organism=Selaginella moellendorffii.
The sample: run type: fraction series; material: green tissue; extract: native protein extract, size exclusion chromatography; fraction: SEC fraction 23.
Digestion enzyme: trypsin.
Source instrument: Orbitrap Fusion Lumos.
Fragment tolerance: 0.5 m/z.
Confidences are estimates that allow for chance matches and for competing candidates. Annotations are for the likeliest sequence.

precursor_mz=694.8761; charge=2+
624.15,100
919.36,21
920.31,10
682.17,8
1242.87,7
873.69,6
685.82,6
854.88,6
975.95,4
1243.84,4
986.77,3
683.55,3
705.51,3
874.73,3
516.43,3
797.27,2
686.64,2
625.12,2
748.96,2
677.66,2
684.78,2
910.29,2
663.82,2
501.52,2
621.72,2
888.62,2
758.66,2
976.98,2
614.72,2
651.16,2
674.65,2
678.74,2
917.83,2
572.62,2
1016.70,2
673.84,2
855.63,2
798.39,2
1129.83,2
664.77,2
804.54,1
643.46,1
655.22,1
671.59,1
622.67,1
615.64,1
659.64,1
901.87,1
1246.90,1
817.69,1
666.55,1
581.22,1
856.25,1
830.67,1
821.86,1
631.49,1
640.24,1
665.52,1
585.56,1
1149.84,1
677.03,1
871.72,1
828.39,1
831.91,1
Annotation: {"y4": 501.52, "b5": 516.43, "y11(2+)": 624.15, "y7": 758.66, "y8": 873.69, "y8 13C": 874.73, "b9": 888.62, "y9": 986.77, "b12": 1242.87, "b12 13C": 1243.84}
Leading candidate: AAPYLDDAAQLIK
Conf.: near certain, 99%
Mods: none
Molecular formula: C63H101N15O20
Calculated monoisotopic mass: 1387.7347 Da
Precursor error: +2.1 ppm
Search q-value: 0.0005
Observed mass: 1387.738 Da